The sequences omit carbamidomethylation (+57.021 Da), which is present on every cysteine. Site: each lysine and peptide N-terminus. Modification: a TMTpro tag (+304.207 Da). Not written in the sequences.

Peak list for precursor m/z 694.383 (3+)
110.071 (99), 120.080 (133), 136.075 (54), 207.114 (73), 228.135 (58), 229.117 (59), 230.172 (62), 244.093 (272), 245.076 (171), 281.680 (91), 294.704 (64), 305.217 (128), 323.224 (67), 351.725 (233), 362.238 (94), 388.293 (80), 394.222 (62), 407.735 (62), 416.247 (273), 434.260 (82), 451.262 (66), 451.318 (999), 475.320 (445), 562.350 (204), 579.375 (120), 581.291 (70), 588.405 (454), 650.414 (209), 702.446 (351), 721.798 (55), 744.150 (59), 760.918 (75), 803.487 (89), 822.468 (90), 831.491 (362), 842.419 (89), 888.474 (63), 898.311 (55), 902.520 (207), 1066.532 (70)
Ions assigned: 451.318 -> y(1) +K, 579.375 -> y(2) +Q, 650.414 -> y(3) +A, 822.468 -> y(5) +GD, 1066.532 -> y(7) +DE, 362.238 -> b(1) +G, 475.320 -> b(2) +L, 588.405 -> b(3) +I, 702.446 -> b(4) +N, 831.491 -> b(5) +E, 902.520 -> b(6) +A, 562.350 -> y(2)-NH3, 281.680 -> y(2)-NH3^2, 228.135 -> int(IN), 229.117 -> int(LD), 244.093 -> int(NE), 245.076 -> int(DE), 305.217 -> intact tag
Sequences that fit:
1. GLINEALDEGDAQK (very strong)
Mods: only the fixed ones
Formula: C77[13C]14H151N19[15N]4O31
Theoretical neutral mass: 2080.1297 Da
Matched intensity: 69%
Backbone bonds with an ion: 11 of 13
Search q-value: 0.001
Protein: Ras GTPase-activating-like protein IQGAP1 (IQGAP1, P46940)
Observed mass: 2080.127 Da
Peptide ends: one end was not made by the enzyme

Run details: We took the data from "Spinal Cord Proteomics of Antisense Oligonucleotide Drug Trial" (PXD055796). Sampled organism(s): Homo sapiens. Sample details: run type: fraction series; material: spinal cord tissue; extract: high-pH reversed-phase peptide fraction; fraction: 58. Protein digestion was performed with trypsin. The instrument was Orbitrap Astral, and the fragmentation method was HCD.